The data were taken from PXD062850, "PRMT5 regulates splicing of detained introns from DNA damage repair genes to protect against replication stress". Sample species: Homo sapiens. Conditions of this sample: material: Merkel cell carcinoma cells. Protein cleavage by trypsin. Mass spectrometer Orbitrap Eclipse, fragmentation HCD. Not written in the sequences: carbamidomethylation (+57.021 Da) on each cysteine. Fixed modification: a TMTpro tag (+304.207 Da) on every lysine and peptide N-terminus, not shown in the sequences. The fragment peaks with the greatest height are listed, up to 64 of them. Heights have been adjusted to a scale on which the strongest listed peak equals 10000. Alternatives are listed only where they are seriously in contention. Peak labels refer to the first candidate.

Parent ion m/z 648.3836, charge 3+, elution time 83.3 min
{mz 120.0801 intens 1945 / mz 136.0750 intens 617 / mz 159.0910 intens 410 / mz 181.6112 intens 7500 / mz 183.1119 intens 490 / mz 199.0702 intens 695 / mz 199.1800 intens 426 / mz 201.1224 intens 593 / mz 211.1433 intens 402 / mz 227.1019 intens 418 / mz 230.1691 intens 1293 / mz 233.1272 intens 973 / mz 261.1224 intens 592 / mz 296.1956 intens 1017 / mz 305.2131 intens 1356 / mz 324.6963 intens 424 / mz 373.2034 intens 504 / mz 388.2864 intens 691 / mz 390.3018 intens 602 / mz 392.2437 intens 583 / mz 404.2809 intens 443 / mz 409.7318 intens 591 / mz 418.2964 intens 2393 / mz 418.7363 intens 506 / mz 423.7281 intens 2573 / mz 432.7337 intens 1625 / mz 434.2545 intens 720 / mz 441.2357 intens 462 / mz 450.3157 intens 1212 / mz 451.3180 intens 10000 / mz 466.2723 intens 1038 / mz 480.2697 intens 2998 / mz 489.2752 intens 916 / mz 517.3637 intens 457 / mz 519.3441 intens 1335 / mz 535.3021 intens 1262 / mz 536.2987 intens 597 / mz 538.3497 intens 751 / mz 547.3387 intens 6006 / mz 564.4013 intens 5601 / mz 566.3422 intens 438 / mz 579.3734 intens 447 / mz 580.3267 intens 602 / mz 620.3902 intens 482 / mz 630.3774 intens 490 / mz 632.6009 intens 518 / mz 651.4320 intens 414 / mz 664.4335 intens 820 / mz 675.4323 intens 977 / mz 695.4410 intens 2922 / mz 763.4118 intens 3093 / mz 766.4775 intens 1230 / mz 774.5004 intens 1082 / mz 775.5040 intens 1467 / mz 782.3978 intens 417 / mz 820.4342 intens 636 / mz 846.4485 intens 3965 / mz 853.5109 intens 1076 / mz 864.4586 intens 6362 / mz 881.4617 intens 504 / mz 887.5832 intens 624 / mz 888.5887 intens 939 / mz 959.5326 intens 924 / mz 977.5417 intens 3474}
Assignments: 451.32 (y1 +K), 564.40 (y2 +L), 695.44 (y3 +M), 766.48 (y4 +A), 853.51 (y5 +S), 466.27 (y10^3+), 418.30 (b1 +L), 547.34 (b2 +E), 763.41 (b4 +TD), 864.46 (b5 +T), 977.54 (b6 +L), 630.38 (b3-H2O), 846.45 (b5-H2O), 959.53 (b6-H2O), 390.30 (a1), 519.34 (a2), 620.39 (a3), 183.11 (int. LS-H2O), 201.12 (int. LS), 305.21 (intact tag)
Assignment: LETDTLLSAMLK - high
Formula: C74[13C]14H153N15[15N]4O26S
Error: -0.8 ppm
Intensity explained: 55%
Bond coverage: 10 of 11
Taxon: Homo sapiens
Neutral mass: 1942.129 Da